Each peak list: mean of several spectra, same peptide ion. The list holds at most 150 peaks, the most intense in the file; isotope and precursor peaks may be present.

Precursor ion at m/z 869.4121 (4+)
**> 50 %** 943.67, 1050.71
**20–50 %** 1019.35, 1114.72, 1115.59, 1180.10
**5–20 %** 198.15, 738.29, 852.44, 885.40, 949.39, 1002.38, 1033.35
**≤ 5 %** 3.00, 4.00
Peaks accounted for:
- y17++, 943.67
- y19++ +DV, 1050.71
- y20++ +Q, 1114.72
- b11, 1019.35
- b11-NH3, 1002.38
Ranking:
* LM[Oxidation]GAQDGSGDAVEQDVASSNAHC[Carbamidomethyl]VAFLIKDPQK - about even

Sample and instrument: Taxonomy: Zea mays. Fragmented by HCD. The fragment scans are low resolution (about ±0.5 m/z).